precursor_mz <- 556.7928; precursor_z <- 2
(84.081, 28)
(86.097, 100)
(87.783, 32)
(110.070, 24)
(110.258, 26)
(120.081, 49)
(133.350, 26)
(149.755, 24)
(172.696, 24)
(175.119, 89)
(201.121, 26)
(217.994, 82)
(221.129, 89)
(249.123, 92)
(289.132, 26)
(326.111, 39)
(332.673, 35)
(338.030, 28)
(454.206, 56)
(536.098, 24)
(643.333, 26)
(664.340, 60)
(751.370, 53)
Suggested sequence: TFISPIKC(+47.98)R [90%]
Formula: C48H81N13O15S
Precursor mass error: +1.3 ppm
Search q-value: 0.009
Source protein: Complement C3 (C3, P01024)
Position in protein: 1583-1591
Taxon: Homo sapiens
Neutral mass: 1111.571 Da
Residues whose order the peaks leave open: T1-F2, P5-I6
Assignments: 84.081 [Imm-K-NH3], 86.097 [Imm-L/I], 120.081 [Imm-F], 175.119 [y1], 201.121 [internal IS], 221.129 [a2], 249.123 [b2], 326.111 [y2], 332.673 [y5^2], 454.206 [y3], 664.340 [y5], 751.370 [y6]

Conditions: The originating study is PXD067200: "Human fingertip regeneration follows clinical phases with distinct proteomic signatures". Material from Homo sapiens was analysed. Conditions of this sample: material: wound fluid; clinical group: fingertip amputation wound; treatment: silicone finger cap. The protease here was trypsin. Spectra from Q Exactive HF.